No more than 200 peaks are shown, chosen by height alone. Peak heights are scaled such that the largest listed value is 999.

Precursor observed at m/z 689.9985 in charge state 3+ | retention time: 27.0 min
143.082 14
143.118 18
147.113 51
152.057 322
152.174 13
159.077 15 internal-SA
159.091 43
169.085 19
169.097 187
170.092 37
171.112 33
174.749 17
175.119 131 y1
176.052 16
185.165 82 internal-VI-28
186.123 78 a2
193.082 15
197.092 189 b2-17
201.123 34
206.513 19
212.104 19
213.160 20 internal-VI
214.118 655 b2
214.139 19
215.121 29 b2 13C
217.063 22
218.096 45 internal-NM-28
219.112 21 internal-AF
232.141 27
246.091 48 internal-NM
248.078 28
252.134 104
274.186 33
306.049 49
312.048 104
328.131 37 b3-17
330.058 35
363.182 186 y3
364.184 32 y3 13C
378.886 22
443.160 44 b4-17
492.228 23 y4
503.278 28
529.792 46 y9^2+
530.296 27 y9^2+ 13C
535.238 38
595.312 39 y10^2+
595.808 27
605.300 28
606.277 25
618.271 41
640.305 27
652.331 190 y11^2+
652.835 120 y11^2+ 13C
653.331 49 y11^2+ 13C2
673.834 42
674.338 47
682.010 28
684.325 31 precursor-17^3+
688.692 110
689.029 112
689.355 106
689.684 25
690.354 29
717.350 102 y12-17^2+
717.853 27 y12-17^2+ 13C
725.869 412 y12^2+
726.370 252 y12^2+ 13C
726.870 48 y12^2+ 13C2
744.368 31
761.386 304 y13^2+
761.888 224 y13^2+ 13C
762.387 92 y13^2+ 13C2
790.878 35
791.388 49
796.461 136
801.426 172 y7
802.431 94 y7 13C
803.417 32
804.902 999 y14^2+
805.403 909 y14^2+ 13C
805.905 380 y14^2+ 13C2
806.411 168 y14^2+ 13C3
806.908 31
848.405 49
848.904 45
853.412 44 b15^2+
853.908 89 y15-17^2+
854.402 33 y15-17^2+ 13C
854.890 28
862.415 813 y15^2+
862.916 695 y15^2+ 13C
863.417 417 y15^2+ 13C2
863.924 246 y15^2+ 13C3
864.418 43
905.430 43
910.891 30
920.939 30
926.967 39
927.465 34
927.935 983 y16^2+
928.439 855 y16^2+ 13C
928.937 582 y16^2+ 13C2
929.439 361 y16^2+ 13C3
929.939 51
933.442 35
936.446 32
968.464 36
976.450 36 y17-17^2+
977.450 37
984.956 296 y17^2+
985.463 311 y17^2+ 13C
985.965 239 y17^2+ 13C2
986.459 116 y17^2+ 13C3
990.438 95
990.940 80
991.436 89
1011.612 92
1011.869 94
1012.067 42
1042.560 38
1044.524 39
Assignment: VNMDSAFNMTRPVIEGMR
Confidence in the match: 0.99
Next best: nothing close
Formula: C86H142N26O27S3
Share of listed intensity explained: 78%
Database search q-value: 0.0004
Protein's organism: Caulobacter vibrioides

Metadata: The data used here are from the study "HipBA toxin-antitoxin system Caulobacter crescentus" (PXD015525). Origin (species): Caulobacter vibrioides NA1000. Conditions of this sample: strain: NA1000; material: cells; genotype: wild type; time: exponential phase; medium: PYE; extract: SCX fraction, IMAC phosphopeptide enrichment. Peptides were generated by digestion with trypsin. Fragmentation by HCD; spectra measured on Q Exactive.